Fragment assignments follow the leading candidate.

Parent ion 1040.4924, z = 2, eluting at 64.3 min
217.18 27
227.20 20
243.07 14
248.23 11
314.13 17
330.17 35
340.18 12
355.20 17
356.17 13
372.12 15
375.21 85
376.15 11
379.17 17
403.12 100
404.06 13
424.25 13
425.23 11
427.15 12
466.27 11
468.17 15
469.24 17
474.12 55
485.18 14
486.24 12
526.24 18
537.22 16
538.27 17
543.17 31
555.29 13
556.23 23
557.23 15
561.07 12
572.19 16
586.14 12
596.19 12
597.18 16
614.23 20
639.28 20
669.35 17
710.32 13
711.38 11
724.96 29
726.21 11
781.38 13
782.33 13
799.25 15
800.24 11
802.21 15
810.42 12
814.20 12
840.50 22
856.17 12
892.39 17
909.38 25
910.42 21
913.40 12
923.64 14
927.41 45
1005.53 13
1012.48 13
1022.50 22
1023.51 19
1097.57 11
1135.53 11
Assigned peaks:
| m/z | ion |
|---|---|
| 248.23 | y2 |
| 379.17 | y3 |
| 526.24 | y4 |
| 639.28 | y5 |
| 1135.53 | y9 |
| 724.96 | y12++ |
| 403.12 | b4 |
| 474.12 | b5 |
| 561.07 | b6 |
| 543.17 | b6-H2O |
| 614.23 | b7-H2O |
| 927.41 | b10-H2O |
| 375.21 | a4 |
| 404.06 | b4 13C |
Candidate: [-17.0265]-QAGYASAPTDYGLYLFMTK (almost certain, 99%)
Precursor mass error: +2.1 ppm; Matched intensity: 38%; Bonds covered: 9 of 18; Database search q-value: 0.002; Protein match: Protein DinB (dinB, Q02886); Position in protein: 150-168; Measured neutral mass: 2078.970 Da; Order not fixed by the main ion series: Q1-Y4, P8-D10, Y11-Y14, T18-K19

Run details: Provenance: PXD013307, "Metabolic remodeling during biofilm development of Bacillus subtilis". Source species: Bacillus subtilis subsp. subtilis NCIB 3610 = ATCC 6051 = DSM 10. The sample: strain: NCIB 3610; material: pellicle biofilm cells; time: 32 h. Proteolysis: trypsin. The fragments were produced by HCD. MS2 resolution: low (0.5 m/z tolerance).